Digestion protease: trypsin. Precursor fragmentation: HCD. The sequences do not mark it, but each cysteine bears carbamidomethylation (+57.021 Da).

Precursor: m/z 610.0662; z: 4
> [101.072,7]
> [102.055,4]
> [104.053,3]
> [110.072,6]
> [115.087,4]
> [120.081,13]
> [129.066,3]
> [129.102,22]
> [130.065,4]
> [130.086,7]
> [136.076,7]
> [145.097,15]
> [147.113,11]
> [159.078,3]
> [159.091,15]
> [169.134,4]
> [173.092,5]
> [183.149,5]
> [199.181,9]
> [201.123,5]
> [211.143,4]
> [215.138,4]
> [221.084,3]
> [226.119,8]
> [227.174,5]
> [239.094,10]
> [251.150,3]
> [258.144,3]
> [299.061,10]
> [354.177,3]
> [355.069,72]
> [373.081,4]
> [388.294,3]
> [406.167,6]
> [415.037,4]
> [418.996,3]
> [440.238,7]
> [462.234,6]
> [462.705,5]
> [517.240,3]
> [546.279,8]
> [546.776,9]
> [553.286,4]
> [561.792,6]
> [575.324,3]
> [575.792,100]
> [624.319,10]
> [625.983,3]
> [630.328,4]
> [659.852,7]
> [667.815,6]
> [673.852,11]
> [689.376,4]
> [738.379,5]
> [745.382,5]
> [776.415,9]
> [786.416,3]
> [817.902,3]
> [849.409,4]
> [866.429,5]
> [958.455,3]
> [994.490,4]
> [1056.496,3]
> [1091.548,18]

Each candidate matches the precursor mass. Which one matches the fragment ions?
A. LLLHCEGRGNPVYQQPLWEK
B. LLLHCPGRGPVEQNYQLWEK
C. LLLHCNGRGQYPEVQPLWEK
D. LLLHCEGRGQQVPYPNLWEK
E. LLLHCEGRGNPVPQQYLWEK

LLLHCEGRGNPVPQQYLWEK (E).

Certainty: 99%
Fragment matches: 101.072 (Imm-Q), 102.055 (Imm-E), 110.072 (Imm-H), 129.102 (y1-18), 130.086 (y1-17), 136.076 (Imm-Y), 147.113 (y1), 159.091 (Imm-W), 199.181 (a2), 226.119 (PQ internal), 227.174 (b2), 251.150 (LH internal), 258.144 (y2-18), 354.177 (PQQ internal), 462.234 (y3), 517.240 (PQQY internal), 546.279 (y8^2), 546.776 (y8^2 iso1), 575.324 (y4), 575.792 (b10^2), 624.319 (b11^2), 630.328 (PQQYL internal), 673.852 (b12^2), 738.379 (y5), 786.416 (b14^2), 849.409 (y6-17), 866.429 (y6), 994.490 (y7), 1091.548 (y8)